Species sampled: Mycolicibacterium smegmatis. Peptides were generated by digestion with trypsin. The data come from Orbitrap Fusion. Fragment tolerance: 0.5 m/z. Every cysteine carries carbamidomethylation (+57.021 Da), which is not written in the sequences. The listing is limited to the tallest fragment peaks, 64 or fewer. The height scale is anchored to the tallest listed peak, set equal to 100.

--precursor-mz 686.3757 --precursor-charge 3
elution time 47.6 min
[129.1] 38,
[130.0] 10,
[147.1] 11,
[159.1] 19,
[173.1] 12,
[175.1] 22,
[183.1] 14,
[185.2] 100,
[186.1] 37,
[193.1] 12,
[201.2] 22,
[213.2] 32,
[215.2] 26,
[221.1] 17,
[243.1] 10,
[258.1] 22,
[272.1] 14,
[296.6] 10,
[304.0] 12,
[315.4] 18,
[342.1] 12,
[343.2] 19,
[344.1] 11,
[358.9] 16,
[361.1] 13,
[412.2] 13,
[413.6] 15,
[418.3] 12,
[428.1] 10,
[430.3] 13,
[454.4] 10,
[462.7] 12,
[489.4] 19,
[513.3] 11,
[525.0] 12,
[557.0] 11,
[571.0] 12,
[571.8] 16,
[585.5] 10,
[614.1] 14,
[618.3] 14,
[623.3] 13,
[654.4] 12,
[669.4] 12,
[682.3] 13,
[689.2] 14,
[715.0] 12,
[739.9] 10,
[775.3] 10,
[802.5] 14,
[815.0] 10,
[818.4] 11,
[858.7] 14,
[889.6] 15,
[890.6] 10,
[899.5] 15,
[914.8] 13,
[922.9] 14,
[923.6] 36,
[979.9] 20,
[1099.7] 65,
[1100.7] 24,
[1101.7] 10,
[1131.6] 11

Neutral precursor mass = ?
M = (m/z − 1.00728) × 3 = 2056.105 Da.

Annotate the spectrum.
147.1 is y(1) +K, 418.3 is y(4) +SAI, 489.4 is y(5) +A, 618.3 is y(6) +E, 802.5 is y(8) +LA, 889.6 is y(9) +S, 1099.7 is y(11) +PI, 815.0 is y(16)++, 858.7 is y(17)++ +S, 979.9 is y(19)++ +IE, 213.2 is b(2) +VI, 899.5 is b(18)++, 129.1 is y(1)-H2O, 185.2 is a(2), 890.6 is y(9) iso1, 1100.7 is y(11) iso1

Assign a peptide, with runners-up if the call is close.
VIESSQEGKPISLAEASAIK 99%

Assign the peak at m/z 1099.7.
Assignment for m/z 1099.7: y(11), i.e. the last 11 residues (PISLAEASAIK), charge 1+.

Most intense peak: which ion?
m/z: 185.2 | Ion: a(2) | Description: the first 2 residues (VI), charge 1+, minus CO